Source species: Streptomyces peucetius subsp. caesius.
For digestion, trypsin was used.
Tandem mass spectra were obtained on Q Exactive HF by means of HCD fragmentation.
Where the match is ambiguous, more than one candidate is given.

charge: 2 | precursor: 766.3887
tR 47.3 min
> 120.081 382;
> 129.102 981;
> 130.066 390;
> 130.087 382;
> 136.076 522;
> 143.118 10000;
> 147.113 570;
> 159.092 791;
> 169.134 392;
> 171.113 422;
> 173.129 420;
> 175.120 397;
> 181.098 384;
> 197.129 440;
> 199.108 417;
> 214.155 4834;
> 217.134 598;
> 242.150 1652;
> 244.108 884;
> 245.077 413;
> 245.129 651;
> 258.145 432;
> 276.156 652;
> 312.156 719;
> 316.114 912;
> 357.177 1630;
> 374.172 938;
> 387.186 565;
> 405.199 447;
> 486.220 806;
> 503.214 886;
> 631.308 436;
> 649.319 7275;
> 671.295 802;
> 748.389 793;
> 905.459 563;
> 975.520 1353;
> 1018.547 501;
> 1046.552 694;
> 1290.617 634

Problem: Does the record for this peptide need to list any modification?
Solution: Yes; carbamidomethylation on the N-terminus.

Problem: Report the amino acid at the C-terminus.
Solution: K, lysine.

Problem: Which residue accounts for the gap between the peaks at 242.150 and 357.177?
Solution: Gap: 115.027 | Match: aspartate (D) | Residue mass: 115.027

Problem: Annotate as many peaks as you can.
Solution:
143.118: a1
649.319: y5
214.155: a2
242.150: b2
357.177: b3
975.520: y9
129.102: y1-H2O
374.172: internal-PFE
316.114: internal-ADE
503.214: internal-PFEE
486.220: b4
671.295: b7
748.389: y6
1046.552: y10
276.156: y2
245.129: internal-PF
1290.617: y12
217.134: internal-PF-CO
147.113: y1
387.186: y3-H2O
405.199: y3
197.129: internal-VP
631.308: y5-H2O
258.145: y2-H2O
171.113: b1
245.077: internal-DE
169.134: internal-VP-CO
130.087: y1-NH3
120.081: imm F

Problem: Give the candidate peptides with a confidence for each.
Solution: (cam)-LADEAGGLVPFEEK
Conf.: 90%

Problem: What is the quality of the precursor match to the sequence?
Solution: Since the calculated m/z is 766.3856, the error works out to +4.1 ppm.

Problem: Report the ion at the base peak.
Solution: Assignment for m/z 143.118: a1, i.e. the first residue (L), charge 1+, minus CO.

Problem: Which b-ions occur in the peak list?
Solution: b1, b2, b3, b4 and b7.

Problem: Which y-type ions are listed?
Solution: y1, y2, y3, y5, y6, y9, y10 and y12.